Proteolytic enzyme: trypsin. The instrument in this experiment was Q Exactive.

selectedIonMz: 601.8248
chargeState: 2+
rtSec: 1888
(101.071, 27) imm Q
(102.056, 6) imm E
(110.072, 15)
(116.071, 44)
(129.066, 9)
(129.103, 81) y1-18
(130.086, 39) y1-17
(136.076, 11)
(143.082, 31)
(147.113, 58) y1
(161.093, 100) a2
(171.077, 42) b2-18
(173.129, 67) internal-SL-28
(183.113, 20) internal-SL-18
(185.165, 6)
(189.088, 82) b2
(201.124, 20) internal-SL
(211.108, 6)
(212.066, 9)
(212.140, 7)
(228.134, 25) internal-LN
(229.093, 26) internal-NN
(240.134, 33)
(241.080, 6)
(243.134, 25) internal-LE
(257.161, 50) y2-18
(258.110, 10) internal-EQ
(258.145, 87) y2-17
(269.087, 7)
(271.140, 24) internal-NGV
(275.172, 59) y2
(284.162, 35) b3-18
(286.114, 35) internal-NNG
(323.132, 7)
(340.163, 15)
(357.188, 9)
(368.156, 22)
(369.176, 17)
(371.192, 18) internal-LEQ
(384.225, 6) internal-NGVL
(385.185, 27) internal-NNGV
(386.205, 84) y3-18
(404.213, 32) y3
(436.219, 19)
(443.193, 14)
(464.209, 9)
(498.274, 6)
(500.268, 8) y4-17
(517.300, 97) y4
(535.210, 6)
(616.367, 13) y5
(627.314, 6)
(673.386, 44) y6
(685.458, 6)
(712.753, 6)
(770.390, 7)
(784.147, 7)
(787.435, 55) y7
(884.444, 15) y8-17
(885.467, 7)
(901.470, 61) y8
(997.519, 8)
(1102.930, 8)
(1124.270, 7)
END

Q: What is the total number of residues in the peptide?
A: Peptide length = 11 residues.

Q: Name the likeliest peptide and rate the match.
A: TSLNNGVLEQK
How sure: secure

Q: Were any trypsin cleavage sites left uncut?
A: No, none.

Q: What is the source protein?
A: Cytosol non-specific dipeptidase (FUT82_00095, A0AAE6IR28, Treponema phagedenis), residues 340 to 350; it is shared, with other genes numbering 1.

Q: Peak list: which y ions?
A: y1, y2, y3, y4, y5, y6, y7 and y8.

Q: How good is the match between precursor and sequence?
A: Calculation gives m/z 601.8224, hence an error of +4.0 ppm.